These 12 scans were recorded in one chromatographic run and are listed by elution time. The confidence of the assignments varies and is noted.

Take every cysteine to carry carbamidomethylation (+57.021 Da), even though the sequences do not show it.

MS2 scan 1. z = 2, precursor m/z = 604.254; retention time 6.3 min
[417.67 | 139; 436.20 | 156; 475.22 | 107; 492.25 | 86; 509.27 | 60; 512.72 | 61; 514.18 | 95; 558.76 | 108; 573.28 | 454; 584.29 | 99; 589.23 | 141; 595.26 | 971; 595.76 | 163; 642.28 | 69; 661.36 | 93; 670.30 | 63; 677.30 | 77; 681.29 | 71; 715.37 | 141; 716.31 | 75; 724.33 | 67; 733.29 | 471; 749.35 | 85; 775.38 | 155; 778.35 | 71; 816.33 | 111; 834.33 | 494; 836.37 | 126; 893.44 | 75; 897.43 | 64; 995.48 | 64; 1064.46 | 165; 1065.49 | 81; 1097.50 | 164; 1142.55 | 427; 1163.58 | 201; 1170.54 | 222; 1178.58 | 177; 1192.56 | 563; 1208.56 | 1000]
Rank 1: unidentified

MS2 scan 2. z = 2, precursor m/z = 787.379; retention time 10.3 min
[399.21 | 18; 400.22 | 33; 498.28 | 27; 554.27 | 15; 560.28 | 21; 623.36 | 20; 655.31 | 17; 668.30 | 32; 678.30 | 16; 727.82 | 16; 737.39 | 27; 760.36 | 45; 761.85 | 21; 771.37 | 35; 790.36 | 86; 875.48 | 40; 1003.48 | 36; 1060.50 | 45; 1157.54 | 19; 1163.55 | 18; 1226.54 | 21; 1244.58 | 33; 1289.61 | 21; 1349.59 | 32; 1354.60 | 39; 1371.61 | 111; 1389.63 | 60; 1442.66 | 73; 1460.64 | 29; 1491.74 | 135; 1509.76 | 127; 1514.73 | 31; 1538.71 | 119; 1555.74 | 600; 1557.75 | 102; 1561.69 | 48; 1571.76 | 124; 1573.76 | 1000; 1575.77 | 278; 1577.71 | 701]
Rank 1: LAQSNGWGVM[Dioxidation]VSHR, speculative
Assigned peaks: precursor at 1573.76, y12-18 at 1371.61, y13-18 at 1442.66, y12 at 1389.63, y9 at 1060.50, y6 at 760.36, y8 at 1003.48, b12-18 at 1244.58, b4 at 400.22, y13 at 1460.64, y4 at 498.28, b11-18 at 1157.54, y3 at 399.21

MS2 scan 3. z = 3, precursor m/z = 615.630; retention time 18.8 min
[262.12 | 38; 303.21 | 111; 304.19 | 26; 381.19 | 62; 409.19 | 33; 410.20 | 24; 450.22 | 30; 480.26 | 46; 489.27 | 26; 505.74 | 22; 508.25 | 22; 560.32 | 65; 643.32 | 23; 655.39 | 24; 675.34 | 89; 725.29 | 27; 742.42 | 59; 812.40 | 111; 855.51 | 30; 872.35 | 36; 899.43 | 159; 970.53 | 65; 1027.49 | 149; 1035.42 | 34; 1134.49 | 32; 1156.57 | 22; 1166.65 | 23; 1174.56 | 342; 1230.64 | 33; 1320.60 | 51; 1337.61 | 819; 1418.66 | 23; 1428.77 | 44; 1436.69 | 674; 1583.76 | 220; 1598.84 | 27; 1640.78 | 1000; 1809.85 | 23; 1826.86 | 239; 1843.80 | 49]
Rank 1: no confident match

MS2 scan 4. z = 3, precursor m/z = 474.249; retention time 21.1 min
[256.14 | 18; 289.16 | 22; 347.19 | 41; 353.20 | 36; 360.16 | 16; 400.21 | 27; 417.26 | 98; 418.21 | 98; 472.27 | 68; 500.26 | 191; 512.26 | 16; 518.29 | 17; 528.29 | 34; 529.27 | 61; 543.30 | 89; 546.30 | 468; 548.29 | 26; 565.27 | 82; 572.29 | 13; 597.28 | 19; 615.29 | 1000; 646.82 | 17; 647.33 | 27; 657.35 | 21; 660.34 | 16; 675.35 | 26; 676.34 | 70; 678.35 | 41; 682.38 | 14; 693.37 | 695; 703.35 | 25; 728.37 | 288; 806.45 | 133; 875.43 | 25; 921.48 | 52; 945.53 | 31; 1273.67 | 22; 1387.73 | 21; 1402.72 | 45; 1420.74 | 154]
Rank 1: [Formyl]-RAPFDLFENRK, good
Assigned peaks: b5 at 615.29, y5 at 693.37, y4 at 546.30, b6 at 728.37, b4 at 500.26, precursor at 1420.74, y6 at 806.45, y3 at 417.26, y5-17 at 676.34, a4 at 472.27, y4-17 at 529.27, y7 at 921.48, y5^2+ at 347.19, b3 at 353.20, y4-18 at 528.29, y5-18 at 675.35, b7 at 875.43, b5-18 at 597.28, b2 at 256.14

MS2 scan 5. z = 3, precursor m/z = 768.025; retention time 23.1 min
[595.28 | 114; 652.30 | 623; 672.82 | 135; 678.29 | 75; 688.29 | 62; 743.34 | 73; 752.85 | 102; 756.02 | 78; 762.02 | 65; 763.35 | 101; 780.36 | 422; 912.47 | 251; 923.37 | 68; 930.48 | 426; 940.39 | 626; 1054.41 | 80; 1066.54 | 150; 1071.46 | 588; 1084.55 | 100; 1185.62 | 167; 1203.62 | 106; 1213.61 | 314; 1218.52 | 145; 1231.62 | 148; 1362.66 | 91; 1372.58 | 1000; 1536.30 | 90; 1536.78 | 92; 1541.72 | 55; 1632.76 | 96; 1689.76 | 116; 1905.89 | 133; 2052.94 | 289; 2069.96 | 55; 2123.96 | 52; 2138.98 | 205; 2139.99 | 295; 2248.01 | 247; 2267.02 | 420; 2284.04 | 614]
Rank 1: GSSFH[Oxidation]RIIP[Oxidation]GFMCQGGDFTR, tentative
Assigned peaks: y8 at 940.39, y6 at 652.30, y7 at 780.36, b11-18 at 1213.61, y18-18 at 2139.99, y17-18 at 2052.94, b10-18 at 1066.54, b11 at 1231.62, b12-18^2+ at 672.82, y16-18 at 1905.89, b15-18 at 1689.76, y5 at 595.28, a11 at 1203.62, b13-18^2+ at 752.85, b10 at 1084.55, b12 at 1362.66, y9-17 at 1054.41, y8-17 at 923.37, precursor-18^3+ at 762.02

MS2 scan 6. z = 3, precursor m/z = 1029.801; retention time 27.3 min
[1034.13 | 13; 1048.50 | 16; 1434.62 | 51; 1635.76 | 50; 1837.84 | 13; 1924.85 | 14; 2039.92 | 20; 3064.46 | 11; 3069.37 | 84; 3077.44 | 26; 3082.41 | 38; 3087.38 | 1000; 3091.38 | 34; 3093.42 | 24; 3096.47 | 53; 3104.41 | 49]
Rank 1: FKEPPAYGPM[Oxidation]CDILW[Oxidation]SDPLEDFGNEK, speculative
Assigned peaks: precursor at 3087.38, y12-18 at 1434.62, b14 at 1635.76, b17 at 2039.92, y9 at 1048.50, b16 at 1924.85, b15 at 1837.84

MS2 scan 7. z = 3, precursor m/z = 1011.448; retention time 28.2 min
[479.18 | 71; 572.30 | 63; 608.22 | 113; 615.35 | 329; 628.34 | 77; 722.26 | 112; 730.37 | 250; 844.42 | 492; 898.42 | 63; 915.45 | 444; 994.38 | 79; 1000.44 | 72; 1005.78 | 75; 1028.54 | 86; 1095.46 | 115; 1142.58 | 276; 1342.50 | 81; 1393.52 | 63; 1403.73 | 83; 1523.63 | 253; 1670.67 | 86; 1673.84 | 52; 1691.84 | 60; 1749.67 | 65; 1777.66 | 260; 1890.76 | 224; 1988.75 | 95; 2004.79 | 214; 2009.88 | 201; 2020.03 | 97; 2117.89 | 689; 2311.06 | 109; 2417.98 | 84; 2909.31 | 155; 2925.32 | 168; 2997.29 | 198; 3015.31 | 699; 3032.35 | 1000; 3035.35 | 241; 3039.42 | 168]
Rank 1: SDFEENGSM[Dioxidation]DNVCLFLNLANDPTIER, speculative
Assigned peaks: b18 at 2117.89, y7 at 844.42, y8 at 915.45, y5 at 615.35, y10 at 1142.58, b15 at 1777.66, y6 at 730.37, b16 at 1890.76, b17 at 2004.79, b5 at 608.22, b6 at 722.26, y20 at 2311.06, y9 at 1028.54, b21 at 2417.98, y11^2+ at 628.34, precursor-17^3+ at 1005.78, b4 at 479.18, a15 at 1749.67, y8-17 at 898.42

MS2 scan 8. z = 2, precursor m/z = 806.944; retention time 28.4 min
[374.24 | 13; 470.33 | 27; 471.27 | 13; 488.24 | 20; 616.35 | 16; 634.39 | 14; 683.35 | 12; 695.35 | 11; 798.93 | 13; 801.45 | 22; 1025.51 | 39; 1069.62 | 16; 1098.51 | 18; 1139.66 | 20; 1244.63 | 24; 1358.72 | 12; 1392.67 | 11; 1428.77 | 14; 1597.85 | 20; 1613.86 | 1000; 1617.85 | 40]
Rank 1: LAALAD[Dehydrated]QWQFLVQK, speculative
Assigned peaks: y10 at 1244.63, y12 at 1428.77, y5 at 634.39, y3 at 374.24

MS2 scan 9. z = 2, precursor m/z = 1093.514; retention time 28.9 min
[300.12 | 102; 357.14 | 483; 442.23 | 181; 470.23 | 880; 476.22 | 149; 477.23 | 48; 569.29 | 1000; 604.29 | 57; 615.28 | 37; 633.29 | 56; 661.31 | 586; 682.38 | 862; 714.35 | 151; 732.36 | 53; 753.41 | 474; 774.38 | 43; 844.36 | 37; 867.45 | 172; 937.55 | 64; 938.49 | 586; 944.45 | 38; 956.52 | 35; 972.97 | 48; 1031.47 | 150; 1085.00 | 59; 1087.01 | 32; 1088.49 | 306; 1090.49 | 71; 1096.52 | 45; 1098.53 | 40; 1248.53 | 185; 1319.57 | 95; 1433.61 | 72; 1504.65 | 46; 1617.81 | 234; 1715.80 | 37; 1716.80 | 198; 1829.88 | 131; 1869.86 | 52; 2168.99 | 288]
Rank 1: [Formyl]-DVGGIVLANACGPCIGQWDR, good
Assigned peaks: b6 at 569.29, b5 at 470.23, b7 at 682.38, y5 at 661.31, b10 at 938.49, b4 at 357.14, b8 at 753.41, y9 at 1088.49, y15 at 1716.80, y10 at 1248.53, a5 at 442.23, b9 at 867.45, y8 at 1031.47, y3 at 476.22, y16 at 1829.88, b3 at 300.12, y11 at 1319.57, y12 at 1433.61, precursor-17^2+ at 1085.00, y4 at 604.29, y17-17 at 1869.86, y13 at 1504.65, y6 at 774.38, b11 at 1098.53

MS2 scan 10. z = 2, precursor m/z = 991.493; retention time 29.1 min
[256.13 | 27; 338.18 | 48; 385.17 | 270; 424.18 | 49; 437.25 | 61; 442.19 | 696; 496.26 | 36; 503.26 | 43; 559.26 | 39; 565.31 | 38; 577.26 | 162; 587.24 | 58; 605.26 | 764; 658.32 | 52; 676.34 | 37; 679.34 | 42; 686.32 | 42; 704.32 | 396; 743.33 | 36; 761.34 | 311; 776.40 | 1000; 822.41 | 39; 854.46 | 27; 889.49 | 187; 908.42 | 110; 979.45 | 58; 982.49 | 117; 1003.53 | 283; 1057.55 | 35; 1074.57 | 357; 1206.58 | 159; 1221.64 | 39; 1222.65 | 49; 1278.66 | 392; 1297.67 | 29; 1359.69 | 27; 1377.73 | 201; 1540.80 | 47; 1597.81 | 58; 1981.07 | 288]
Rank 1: [Formyl]-NLEGYVGFANLPNQVYR, good
Assigned peaks: y6 at 776.40, b5 at 605.26, b4 at 442.19, b6 at 704.32, y11 at 1278.66, y9 at 1074.57, b7 at 761.34, y8 at 1003.53, b3 at 385.17, y12 at 1377.73, y7 at 889.49, a5 at 577.26, b11 at 1206.58, precursor-18^2+ at 982.49, b8 at 908.42, y3 at 437.25, y14 at 1597.81, b5-18 at 587.24, b9 at 979.45, b4-18 at 424.18, y10 iso1 at 1222.65, y2 at 338.18, y13 at 1540.80, y5 at 679.34, b6-18 at 686.32, y10 at 1221.64, y4 at 565.31, a6 at 676.34, b7-18 at 743.33, y9-17 at 1057.55, b2 at 256.13

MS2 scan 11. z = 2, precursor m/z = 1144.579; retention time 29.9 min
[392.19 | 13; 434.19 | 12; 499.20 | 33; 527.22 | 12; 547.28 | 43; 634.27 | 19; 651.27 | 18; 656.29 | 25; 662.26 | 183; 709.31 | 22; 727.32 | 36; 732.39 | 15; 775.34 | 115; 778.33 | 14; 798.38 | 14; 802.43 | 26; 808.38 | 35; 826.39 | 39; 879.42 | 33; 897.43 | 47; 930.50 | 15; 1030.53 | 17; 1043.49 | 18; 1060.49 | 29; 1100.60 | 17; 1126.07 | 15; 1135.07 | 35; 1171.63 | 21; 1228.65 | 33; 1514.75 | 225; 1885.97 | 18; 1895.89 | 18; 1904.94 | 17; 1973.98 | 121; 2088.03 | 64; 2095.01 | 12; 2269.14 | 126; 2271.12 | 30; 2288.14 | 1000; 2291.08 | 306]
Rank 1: SINPDEAVAYGAAVQAAILS[Formyl]GDK, good
Assigned peaks: precursor at 2288.14, y20 at 1973.98, y21 at 2088.03, b9 at 897.43, y5 at 547.28, b8 at 826.39, b7 at 727.32, b8-18 at 808.38, b9-18 at 879.42, y13 at 1228.65, b10 at 1060.49, y8 at 802.43, b6 at 656.29, b7-18 at 709.31, y12 at 1171.63, y11 at 1100.60, y9 at 930.50, y4 at 434.19

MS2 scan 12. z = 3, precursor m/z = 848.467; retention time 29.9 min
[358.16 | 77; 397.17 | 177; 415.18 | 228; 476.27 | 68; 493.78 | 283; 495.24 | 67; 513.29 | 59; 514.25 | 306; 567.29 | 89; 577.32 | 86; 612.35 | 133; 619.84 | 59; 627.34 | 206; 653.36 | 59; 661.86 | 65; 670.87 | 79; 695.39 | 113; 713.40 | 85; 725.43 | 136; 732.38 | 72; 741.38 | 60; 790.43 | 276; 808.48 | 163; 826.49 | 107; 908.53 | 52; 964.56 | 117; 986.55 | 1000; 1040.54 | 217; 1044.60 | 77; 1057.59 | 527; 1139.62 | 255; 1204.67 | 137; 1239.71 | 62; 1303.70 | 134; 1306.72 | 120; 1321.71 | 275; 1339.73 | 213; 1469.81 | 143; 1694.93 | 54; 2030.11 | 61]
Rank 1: [Formyl]-VETGVLKPGMVVTFAPVNVTTEVK, good
Assigned peaks: y9 at 986.55, y10 at 1057.59, b5 at 514.25, y9^2+ at 493.78, y7 at 790.43, b13-18 at 1321.71, b11 at 1139.62, b4 at 415.18, b10 at 1040.54, b13 at 1339.73, b6 at 627.34, b4-18 at 397.17, y11 at 1204.67, y5 at 577.32, b3 at 358.16, y4 at 476.27, b13-17^2+ at 661.86, y19 at 2030.11, y12^2+ at 653.36, b12^2+ at 619.84

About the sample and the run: Sampled organism(s): Mus musculus. Sample conditions: extract: BONCAT-labelled protein enrichment (DBCO beads). Proteins were subjected to digestion with trypsin. The data come from timsTOF Pro.